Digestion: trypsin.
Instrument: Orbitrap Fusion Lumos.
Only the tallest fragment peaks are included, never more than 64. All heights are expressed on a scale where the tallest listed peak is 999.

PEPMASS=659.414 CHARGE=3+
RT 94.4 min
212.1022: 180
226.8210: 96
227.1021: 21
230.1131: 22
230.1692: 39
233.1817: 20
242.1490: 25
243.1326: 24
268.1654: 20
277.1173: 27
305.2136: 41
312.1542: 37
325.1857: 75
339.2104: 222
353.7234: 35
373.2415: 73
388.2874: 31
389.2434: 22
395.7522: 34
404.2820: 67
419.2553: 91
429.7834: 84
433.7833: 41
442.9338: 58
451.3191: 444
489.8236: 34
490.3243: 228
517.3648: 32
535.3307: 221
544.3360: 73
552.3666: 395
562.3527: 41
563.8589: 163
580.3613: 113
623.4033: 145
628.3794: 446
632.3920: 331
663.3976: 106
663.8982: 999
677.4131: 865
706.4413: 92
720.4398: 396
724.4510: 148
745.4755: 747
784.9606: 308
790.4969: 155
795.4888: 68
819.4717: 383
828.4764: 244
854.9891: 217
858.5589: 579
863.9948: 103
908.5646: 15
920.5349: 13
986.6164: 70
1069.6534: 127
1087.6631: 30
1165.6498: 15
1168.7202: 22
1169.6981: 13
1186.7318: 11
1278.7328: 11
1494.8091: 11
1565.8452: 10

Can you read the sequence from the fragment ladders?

The precursor at m/z 659.414 with charge 3+ has a neutral mass of 1975.220 Da.

y series | from C-terminus | start H2O + H+ (19.018):
y1 451.3191: +432.3013 = K(+304.21)
y2 580.3613: +129.0422 = E
y3 677.4131: +97.0518 = P
y4 790.4969: +113.0838 = L/I
Final y -> MH+: 1185.73 = a gap that this step does not resolve

The b ions, taken from the N-terminus, build up from a proton (1.007):
b1 404.2820: +403.2747 = V with the terminal +304.21
b2 517.3648: +113.0828 = L/I
b3 632.3920: +115.0272 = D
b4 745.4755: +113.0835 = L/I
b5 858.5589: +113.0834 = L/I
b6 986.6164: +128.0575 = Q
b7 1087.6631: +101.0467 = T
b8 1186.7318: +99.0687 = V

With a calculated mass of 1975.221 Da, (+304.21)-VLDLLQTVIPEK(+304.21) is the matched peptide. The ladders do not distinguish L from I.

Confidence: near certain
Peak annotations: 305.2136 is whole tag | 339.2104 is y3++ | 395.7522 is y4++ | 404.2820 is b1 | 451.3191 is y1 | 517.3648 is b2 | 562.3527 is y2-H2O | 580.3613 is y2 | 632.3920 is b3 | 677.4131 is y3 | 745.4755 is b4 | 790.4969 is y4 | 858.5589 is b5 | 986.6164 is b6 | 1069.6534 is b7-H2O | 1087.6631 is b7 | 1168.7202 is b8-H2O | 1169.6981 is b8-NH3 | 1186.7318 is b8
Another precursor seems to contribute: (+304.21)-EK(+304.21)IFEALESALATATK(+304.21) (4+), giving 552.3666 is y2 | 623.4033 is y3 | 724.4510 is y4 | 795.4888 is y5 | 908.5646 is y6